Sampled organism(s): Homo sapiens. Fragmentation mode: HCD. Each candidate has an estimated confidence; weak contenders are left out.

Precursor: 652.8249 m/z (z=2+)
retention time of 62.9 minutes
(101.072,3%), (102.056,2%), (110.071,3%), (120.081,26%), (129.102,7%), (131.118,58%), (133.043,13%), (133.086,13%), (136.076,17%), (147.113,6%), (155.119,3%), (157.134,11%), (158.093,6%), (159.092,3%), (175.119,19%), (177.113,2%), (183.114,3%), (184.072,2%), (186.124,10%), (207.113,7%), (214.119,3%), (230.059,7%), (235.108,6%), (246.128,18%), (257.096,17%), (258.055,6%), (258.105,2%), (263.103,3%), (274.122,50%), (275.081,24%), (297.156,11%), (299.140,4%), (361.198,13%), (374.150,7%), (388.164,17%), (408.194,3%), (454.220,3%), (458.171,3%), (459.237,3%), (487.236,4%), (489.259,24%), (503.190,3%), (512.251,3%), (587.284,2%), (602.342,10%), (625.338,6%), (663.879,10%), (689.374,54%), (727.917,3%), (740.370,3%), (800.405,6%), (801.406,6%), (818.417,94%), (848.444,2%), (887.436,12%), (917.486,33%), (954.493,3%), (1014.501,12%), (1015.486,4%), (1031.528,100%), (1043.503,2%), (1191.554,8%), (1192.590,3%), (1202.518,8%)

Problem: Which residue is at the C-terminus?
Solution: Arginine, R.

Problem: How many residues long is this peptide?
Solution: 10 residues long.

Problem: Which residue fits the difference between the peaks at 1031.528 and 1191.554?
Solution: A difference of 160.026 is observed; it matches cysteine (C) with carbamidomethylation, residue mass 160.031.

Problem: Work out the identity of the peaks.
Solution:
ion	m/z
imm Q	101.072
imm E	102.056
imm C(cam)	133.043
y1-NH3+	158.093
imm W	159.092
y1+	175.119
internal NV-CO	186.124
internal NV	214.119
a2+	246.128
b2+	274.122
internal C[+57.0215]N	275.081
y2+	361.198
internal C[+57.0215]NV	374.150
b3+	388.164
a4+	459.237
b4+	487.236
y3+	489.259
internal C[+57.0215]NVE	503.190
y4+	602.342
y5+	689.374
y6-H2O+	800.405
y6+	818.417
y7+	917.486
y8-NH3+	1014.501
y8+	1031.528
y9+	1191.554

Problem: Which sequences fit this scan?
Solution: LC[+57.0215]NVESIQWR
Certainty: firm

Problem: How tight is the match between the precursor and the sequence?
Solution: A theoretical m/z of 652.8244 puts the error at +0.7 ppm.

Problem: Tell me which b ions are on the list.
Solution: b2, b3 and b4.

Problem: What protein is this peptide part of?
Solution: Epidermal growth factor receptor (EGFR, P00533), residues 156 to 165.

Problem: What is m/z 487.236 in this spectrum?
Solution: The signal at m/z 487.236 is annotated b4+: the first 4 residues (LCNV), charge 1+.